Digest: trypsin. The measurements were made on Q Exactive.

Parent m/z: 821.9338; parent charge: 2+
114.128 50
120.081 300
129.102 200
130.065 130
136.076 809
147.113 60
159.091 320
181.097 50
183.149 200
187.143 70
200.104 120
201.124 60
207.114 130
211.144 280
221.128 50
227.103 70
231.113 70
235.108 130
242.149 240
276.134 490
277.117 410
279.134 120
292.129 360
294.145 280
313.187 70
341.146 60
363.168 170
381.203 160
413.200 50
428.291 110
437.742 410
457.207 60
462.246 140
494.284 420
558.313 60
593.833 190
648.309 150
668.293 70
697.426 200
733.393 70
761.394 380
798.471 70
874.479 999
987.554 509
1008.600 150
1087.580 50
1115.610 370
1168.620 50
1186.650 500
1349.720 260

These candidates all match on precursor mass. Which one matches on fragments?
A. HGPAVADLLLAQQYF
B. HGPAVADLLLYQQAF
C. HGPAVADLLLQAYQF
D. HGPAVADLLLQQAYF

C
The b and y ions that match come to 11 for A, 8 for B, 15 for C and 10 for D.

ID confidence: confident
Labelled peaks: 294.145 y2, 457.207 y3, 462.246 b5, 648.309 b7, 761.394 b8, 381.203 b8++, 874.479 b9, 437.742 b9++, 987.554 b10, 494.284 b10++, 1115.610 b11, 558.313 b11++, 1186.650 b12, 593.833 b12++, 1349.720 b13, 276.134 y2-H2O, 277.117 y2-NH3, 733.393 a8, 200.104 QA internal, 207.114 AY-CO internal, 235.108 AY internal, 242.149 LQ internal, 292.129 YQ internal, 313.187 LQA internal, 363.168 QAY internal, 120.081 Imm-F, 136.076 Imm-Y